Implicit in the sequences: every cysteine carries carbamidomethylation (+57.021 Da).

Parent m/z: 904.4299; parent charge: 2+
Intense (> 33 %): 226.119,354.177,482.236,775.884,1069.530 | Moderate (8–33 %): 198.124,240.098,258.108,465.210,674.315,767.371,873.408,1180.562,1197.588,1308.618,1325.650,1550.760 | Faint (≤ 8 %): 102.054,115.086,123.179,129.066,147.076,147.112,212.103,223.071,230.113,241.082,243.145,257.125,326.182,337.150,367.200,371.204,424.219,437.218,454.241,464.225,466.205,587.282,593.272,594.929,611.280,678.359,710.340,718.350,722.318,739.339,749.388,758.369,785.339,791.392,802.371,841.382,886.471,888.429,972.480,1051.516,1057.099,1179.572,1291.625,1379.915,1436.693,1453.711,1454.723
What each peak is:
y1: 147.112
y3: 367.200
y4: 424.219
y5: 587.282
y6: 674.315
y7: 802.371
y8: 873.408
y9: 972.480
y10: 1069.530
y11: 1197.588
y12: 1325.650
y13: 1453.711
y14: 1550.760
y14++: 775.884
b2: 258.108
b5: 611.280
b6: 739.339
y7-NH3: 785.339
y10-H2O: 1051.516
y11-H2O: 1179.572
y11-NH3: 1180.562
y12-NH3: 1308.618
y13-NH3: 1436.693
y13-H2O++: 718.350
y14-NH3++: 767.371
b2-H2O: 240.098
b2-NH3: 241.082
b3-H2O: 337.150
b4-H2O: 465.210
b5-H2O: 593.272
b6-NH3: 722.318
a1: 102.054
a2: 230.113
internal-QP-CO: 198.124
internal-QP: 226.119
internal-QQ: 257.125
internal-QPQ: 354.177
internal-QPQQ: 482.236
internal-PQQQPV: 678.359
y13 isotope: 1454.723
Interpretation: Q(deam)QPQQQPVAQSYGGYK - 0.75 / QQ(deam)PQQQPVAQSYGGYK - 0.20
Same sequence; the site is what is uncertain.

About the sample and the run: Sample organism: Homo sapiens. For these spectra the fragmentation method was HCD.